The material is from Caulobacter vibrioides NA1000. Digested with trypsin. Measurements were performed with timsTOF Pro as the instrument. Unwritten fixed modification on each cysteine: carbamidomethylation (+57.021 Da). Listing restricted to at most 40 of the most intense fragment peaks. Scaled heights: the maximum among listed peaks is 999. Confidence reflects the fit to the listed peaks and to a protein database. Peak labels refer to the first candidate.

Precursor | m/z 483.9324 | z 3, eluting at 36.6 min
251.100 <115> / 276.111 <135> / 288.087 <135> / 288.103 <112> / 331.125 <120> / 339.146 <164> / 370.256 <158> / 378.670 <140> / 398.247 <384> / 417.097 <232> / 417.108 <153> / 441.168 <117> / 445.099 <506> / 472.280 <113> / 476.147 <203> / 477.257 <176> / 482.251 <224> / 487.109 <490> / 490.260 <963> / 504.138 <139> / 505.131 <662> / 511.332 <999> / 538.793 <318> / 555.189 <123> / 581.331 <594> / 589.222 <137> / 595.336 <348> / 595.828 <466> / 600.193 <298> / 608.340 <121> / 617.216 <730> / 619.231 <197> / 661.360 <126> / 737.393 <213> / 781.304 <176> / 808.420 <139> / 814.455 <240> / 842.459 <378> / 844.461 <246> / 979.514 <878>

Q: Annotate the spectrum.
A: 608.340 -> y5+, 737.393 -> y6+ +E, 808.420 -> y7+ +A, 398.247 -> b3+ +RLQ, 511.332 -> b4+ +I, 842.459 -> b7+ +MAE, 979.514 -> b8+ +H, 490.260 -> b8++, 538.793 -> b9++ +P, 595.336 -> b10++ +L, 370.256 -> a3+, 814.455 -> a7+

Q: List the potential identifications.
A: RLQIMAEHPLLE - 99%